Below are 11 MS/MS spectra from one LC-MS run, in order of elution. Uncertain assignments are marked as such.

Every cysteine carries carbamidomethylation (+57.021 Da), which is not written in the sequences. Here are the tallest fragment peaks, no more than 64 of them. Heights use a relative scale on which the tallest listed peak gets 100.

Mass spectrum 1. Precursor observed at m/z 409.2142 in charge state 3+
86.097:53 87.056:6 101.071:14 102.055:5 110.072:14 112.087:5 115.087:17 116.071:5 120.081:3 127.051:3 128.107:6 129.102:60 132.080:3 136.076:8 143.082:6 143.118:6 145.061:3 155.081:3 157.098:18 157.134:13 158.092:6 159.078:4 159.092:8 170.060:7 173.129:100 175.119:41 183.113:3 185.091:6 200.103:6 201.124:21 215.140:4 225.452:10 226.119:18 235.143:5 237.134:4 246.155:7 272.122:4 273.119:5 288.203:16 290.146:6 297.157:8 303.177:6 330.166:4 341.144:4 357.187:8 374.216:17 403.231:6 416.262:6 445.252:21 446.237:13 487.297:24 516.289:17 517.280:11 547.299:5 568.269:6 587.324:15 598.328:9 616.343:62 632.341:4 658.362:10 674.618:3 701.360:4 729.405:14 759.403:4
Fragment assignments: 175.119 is y1 | 303.177 is y2 | 374.216 is y3 | 445.252 is y4 | 516.289 is y5 | 587.324 is y6 | 658.362 is y7 | 729.405 is y8 | 157.098 is b2 | 272.122 is b3 | 568.269 is b6 | 158.092 is y1-NH3 | 357.187 is y3-NH3 | 129.102 is a2 | 297.157 is internal PQA | 341.144 is internal DPQ | 101.071 is immonium Q | 112.087 is immonium R-NH3
Peptide: GVDPQAAAAAAQR
Confidence in the match: 99%

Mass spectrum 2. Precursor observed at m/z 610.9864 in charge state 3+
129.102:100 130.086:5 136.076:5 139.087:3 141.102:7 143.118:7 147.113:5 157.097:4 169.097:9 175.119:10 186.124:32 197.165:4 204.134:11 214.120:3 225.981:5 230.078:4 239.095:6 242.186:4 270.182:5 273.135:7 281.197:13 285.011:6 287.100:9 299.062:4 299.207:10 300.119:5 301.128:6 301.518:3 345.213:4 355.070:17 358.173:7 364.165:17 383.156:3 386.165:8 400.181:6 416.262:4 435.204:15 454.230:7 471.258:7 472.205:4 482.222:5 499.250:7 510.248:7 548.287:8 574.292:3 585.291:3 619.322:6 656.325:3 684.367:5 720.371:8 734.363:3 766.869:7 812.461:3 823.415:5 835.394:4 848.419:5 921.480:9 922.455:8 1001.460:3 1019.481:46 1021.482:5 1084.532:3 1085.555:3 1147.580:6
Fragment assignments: 147.113 is y1 | 204.134 is y2 | 364.165 is y3 | 435.204 is y4 | 548.287 is y5 | 619.322 is y6 | 720.371 is y7 | 835.394 is y8 | 1019.481 is y10 | 510.248 is y10^2+ | 1147.580 is y11 | 574.292 is y11^2+ | 766.869 is y15^2+ | 823.415 is y16^2+ | 186.124 is b2 | 299.207 is b3 | 471.258 is b5 | 585.291 is b6 | 684.367 is b7 | 812.461 is b8 | 129.102 is y1-H2O | 130.086 is y1-NH3 | 1001.460 is y10-H2O | 169.097 is b2-NH3 | 281.197 is b3-H2O | 141.102 is b3-H2O^2+ | 454.230 is b5-NH3 | 214.120 is internal NV | 230.078 is internal DN | 242.186 is internal KL | 287.100 is internal GDN | 300.119 is internal PSD | 386.165 is internal GDNV | 400.181 is internal LGDN | 472.205 is internal PSDTA
Peptide: GKLGDNVKPSDTALACGK
Confidence in the match: 70%
Other contenders: GKLGDNVKPSDTAIACGK (30%)

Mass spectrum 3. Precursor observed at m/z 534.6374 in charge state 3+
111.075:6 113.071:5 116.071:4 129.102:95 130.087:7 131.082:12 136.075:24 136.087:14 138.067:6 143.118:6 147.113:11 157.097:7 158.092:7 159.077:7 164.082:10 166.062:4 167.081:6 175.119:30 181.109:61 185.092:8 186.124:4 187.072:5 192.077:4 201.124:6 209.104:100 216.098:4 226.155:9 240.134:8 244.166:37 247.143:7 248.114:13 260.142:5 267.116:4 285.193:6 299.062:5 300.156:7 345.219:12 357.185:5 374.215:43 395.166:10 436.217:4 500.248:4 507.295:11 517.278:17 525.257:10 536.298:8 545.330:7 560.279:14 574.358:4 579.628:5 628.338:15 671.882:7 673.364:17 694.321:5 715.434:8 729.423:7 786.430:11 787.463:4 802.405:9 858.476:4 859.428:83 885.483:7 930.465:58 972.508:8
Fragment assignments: 147.113 is y1 | 244.166 is y2 | 545.330 is y5 | 715.434 is y7 | 671.882 is y13^2+ | 260.142 is b2 | 129.102 is y1-H2O | 130.087 is y1-NH3 | 226.155 is y2-H2O
Peptide: MKADLEKAGITVTPK
Confidence in the match: 90%

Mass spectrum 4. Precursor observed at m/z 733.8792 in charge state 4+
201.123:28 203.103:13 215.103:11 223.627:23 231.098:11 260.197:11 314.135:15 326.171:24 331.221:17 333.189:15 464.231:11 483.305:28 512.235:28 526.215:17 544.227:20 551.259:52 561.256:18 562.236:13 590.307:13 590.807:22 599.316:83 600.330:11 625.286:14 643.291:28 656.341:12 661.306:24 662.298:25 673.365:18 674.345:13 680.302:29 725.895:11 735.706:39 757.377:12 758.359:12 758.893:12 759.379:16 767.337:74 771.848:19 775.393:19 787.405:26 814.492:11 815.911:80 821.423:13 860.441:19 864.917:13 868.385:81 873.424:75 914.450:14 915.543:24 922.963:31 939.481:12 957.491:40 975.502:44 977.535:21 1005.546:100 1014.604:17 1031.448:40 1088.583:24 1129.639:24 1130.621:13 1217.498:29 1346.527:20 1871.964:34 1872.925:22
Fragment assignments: 260.197 is y2 | 814.492 is y7 | 915.543 is y8 | 1014.604 is y9 | 1129.639 is y10 | 673.365 is y12^2+ | 758.893 is y14^2+ | 787.405 is y15^2+ | 815.911 is y16^2+ | 873.424 is y17^2+ | 922.963 is y18^2+ | 201.123 is b2 | 975.502 is b9 | 1088.583 is b10 | 864.917 is y17-NH3^2+ | 914.450 is y18-NH3^2+ | 957.491 is b9-H2O
Peptide: VTITKDDTTIVDGGGNSEDVTGRVNQIK
Confidence in the match: 90%

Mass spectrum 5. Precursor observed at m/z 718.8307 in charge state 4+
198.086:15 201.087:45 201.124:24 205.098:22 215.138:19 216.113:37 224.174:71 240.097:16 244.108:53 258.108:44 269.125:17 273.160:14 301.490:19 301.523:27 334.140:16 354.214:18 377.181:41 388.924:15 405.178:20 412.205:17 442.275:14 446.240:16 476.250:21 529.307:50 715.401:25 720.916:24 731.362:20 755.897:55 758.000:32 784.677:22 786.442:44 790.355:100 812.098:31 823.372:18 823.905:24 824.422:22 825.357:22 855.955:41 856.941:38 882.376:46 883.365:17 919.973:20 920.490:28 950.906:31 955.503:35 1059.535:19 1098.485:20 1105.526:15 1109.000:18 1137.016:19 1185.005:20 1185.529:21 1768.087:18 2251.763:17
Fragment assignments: 412.205 is y6^2+ | 825.357 is y14^2+ | 882.376 is y15^2+ | 950.906 is y16^2+ | 758.000 is y21^3+ | 790.355 is y22^3+ | 823.372 is y23^3+ | 201.087 is b2 | 258.108 is b3 | 405.178 is b4 | 240.097 is b3-H2O | 377.181 is a4 | 269.125 is internal PGGG | 334.140 is internal EGF
Peptide: AEGFVPGGGSLHNMMSAHGPDRETFDR
Confidence in the match: 90%

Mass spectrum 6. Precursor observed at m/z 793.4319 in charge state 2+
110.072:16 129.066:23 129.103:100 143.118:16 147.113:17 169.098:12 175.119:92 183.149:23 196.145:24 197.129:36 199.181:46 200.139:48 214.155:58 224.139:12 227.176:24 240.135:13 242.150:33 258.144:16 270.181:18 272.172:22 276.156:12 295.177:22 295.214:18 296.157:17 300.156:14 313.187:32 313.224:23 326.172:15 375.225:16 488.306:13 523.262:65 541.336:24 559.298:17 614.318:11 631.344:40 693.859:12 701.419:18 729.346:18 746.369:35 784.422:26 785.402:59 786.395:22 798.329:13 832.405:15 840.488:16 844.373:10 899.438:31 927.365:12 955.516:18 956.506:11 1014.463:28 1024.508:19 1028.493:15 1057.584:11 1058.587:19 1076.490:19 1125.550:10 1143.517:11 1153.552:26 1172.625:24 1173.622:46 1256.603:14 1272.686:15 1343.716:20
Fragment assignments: 175.119 is y1 | 631.344 is y4 | 746.369 is y5 | 523.262 is y8^2+ | 693.859 is y11^2+ | 200.139 is b2 | 313.224 is b3 | 541.336 is b5 | 840.488 is b8 | 955.516 is b9 | 614.318 is y4-NH3 | 729.346 is y5-NH3 | 844.373 is y6-NH3 | 1028.493 is y8-NH3 | 1143.517 is y9-NH3 | 1256.603 is y10-NH3 | 295.214 is b3-H2O | 784.422 is precursor-H2O^2+ | 300.156 is internal LDA
Peptide: AKILDAIDDWNRR
Confidence in the match: 99%
Apparently also in the isolation window: ILAGARPDDDEPIDNPETWPR, 3+, precursor 793.06. Ions: 227.176 is b2 | 272.172 is y2 | 559.298 is y4 | 899.438 is y7 | 1014.463 is y8 | 1024.508 is b10 | 1153.552 is b11

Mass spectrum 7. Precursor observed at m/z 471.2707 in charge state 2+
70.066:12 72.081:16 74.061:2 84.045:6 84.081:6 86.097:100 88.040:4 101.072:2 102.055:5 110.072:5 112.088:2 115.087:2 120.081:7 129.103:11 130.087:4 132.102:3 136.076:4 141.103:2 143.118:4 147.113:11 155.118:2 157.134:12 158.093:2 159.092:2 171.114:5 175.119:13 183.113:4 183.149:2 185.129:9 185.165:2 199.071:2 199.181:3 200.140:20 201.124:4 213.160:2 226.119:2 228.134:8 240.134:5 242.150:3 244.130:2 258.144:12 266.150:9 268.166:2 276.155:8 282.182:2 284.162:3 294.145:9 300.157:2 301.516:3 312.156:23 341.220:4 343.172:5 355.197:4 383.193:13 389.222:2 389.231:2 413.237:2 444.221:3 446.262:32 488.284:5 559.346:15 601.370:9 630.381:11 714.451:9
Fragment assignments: 147.113 is y1 | 276.155 is y2 | 446.262 is y4 | 559.346 is y5 | 630.381 is y6 | 199.071 is b2 | 312.156 is b3 | 383.193 is b4 | 129.103 is y1-H2O | 130.087 is y1-NH3 | 258.144 is y2-H2O | 294.145 is b3-H2O | 84.045 is a1 | 284.162 is a3 | 355.197 is a4 | 143.118 is internal LG-CO | 157.134 is internal LA-CO | 171.114 is internal LG | 183.113 is internal SL-H2O | 185.129 is internal LA | 201.124 is internal SL | 242.150 is internal ALG | 300.157 is internal GLE | 413.237 is internal LGLE | 84.081 is immonium K-NH3 | 86.097 is immonium L/I | 101.072 is immonium Q | 102.055 is immonium E
Peptide: [-17.0265]-QSLALGLEK
Confidence in the match: 99%
Apparently also in the isolation window: NLLLVVDR, 2+, precursor 471.29. Ions: 175.119 is y1 | 228.134 is b2 | 341.220 is b3 | 488.284 is y4 | 601.370 is y5 | 714.451 is y6

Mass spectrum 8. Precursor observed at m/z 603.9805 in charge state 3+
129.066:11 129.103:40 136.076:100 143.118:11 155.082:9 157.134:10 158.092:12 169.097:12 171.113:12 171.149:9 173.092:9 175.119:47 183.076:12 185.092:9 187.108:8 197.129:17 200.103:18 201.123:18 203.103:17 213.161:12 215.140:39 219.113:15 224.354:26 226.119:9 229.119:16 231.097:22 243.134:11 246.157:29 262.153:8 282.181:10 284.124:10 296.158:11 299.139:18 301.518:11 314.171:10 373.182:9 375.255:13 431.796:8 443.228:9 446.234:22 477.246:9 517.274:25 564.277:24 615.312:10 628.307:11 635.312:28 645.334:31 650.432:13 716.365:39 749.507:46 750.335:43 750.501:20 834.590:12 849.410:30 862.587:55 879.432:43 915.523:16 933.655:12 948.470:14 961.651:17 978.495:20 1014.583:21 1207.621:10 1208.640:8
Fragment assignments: 175.119 is y1 | 246.157 is y2 | 446.234 is y4 | 517.274 is y5 | 645.334 is y6 | 716.365 is y7 | 879.432 is y8 | 978.495 is y9 | 243.134 is b2 | 314.171 is b3 | 158.092 is y1-NH3 | 628.307 is y6-NH3 | 296.158 is b3-H2O | 443.228 is b4-H2O | 615.312 is b6-H2O | 215.140 is a2 | 136.076 is immonium Y
Peptide: EIAFATAQVYAQAAEAR
Confidence in the match: 99%

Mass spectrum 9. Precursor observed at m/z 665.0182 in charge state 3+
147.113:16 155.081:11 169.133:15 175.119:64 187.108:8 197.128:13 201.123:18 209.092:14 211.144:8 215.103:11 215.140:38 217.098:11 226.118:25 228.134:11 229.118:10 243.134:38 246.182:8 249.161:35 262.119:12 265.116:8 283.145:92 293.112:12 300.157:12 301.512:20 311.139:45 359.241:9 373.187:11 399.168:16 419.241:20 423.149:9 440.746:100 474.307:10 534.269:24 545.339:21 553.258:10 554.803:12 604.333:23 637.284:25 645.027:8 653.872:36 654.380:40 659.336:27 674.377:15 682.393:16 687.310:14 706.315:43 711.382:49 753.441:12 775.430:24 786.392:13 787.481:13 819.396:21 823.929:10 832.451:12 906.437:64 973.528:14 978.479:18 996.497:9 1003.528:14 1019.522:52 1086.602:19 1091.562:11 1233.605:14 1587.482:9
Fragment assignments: 175.119 is y1 | 440.746 is y6^2+ | 554.803 is y8^2+ | 604.333 is y9^2+ | 653.872 is y10^2+ | 711.382 is y11^2+ | 775.430 is y12^2+ | 832.451 is y13^2+ | 687.310 is b6 | 637.284 is y4-NH3 | 978.479 is y7-NH3 | 1091.562 is y8-NH3 | 155.081 is a2 | 659.336 is precursor-NH3^3+
Peptide: [-17.0265]-QAFNKDVVIDLICYRR
Confidence in the match: 99%
Apparently also in the isolation window: FYLSLGDDLMR, 2+, precursor 665.33. Ions: 311.139 is b2 | 419.241 is y3 | 534.269 is y4 | 706.315 is y6 | 906.437 is y8 | 1019.522 is y9

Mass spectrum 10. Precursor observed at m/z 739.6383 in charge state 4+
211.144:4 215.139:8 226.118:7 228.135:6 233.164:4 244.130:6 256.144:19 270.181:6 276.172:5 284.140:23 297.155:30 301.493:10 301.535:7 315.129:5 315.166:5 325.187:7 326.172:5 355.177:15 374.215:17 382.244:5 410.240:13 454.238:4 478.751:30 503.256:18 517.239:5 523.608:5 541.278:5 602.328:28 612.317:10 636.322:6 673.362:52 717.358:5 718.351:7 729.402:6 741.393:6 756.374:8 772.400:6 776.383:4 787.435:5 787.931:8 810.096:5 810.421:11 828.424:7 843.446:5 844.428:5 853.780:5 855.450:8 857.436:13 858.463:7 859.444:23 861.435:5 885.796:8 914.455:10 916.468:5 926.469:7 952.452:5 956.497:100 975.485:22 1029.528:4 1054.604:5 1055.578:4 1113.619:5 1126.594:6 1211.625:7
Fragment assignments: 374.215 is y3 | 503.256 is y4 | 602.328 is y5 | 673.362 is y6 | 859.444 is y7 | 956.497 is y8 | 478.751 is y8^2+ | 1055.578 is y9 | 1126.594 is y10 | 276.172 is b2 | 718.351 is b6 | 975.485 is b9 | 636.322 is b12^2+ | 828.424 is b16-H2O^2+ | 211.144 is internal IP | 226.118 is internal SGV-H2O | 228.135 is internal GVA | 244.130 is internal SGV | 256.144 is internal PW-CO | 270.181 is internal VAV | 284.140 is internal PW | 297.155 is internal PAQ | 315.129 is internal QGE | 315.166 is internal ASGV | 355.177 is internal PWA | 410.240 is internal IPAQ | 541.278 is internal PAQIM | 612.317 is internal PAQIMA
Peptide: FKQGEQGSIPAQIMASGVAVPWAVEAQR
Confidence in the match: 90%

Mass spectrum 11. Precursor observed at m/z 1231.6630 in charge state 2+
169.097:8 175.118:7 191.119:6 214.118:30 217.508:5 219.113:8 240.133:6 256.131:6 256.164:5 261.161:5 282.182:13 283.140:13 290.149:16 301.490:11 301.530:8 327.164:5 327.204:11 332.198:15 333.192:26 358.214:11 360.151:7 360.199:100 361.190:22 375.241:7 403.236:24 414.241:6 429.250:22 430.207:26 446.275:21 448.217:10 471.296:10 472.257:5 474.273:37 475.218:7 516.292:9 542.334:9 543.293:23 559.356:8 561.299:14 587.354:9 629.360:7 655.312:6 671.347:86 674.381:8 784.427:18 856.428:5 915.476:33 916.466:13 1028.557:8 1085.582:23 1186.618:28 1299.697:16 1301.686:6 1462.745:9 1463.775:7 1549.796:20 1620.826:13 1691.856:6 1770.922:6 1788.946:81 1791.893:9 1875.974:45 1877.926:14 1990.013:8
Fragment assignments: 175.118 is y1 | 360.199 is y4 | 475.218 is y5 | 671.347 is y7 | 784.427 is y8 | 915.476 is y9 | 1028.557 is y10 | 1085.582 is y11 | 1186.618 is y12 | 1299.697 is y13 | 1462.745 is y14 | 1549.796 is y15 | 1620.826 is y16 | 1691.856 is y17 | 1788.946 is y18 | 1875.974 is y19 | 214.118 is b3 | 361.190 is b4 | 474.273 is b5 | 587.354 is b6 | 674.381 is b7 | 1770.922 is y18-H2O | 333.192 is a4 | 446.275 is a5 | 559.356 is a6 | 169.097 is internal PA | 191.119 is internal AF-CO | 219.113 is internal AF | 240.133 is internal PAA | 261.161 is internal FL | 290.149 is internal AAF | 327.164 is internal SPAA | 332.198 is internal AFL | 358.214 is internal IML
Peptide: AAAFLLSPAASYLTGIMLPVDGGAR
Confidence in the match: 99%

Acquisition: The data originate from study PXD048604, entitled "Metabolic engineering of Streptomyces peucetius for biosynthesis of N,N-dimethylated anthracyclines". Sample organism: Streptomyces peucetius subsp. caesius. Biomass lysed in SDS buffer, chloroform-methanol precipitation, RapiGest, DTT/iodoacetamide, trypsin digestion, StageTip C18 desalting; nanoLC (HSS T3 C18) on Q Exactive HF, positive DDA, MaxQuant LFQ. Proteins were cut into peptides with trypsin. These are HCD spectra acquired on Q Exactive HF.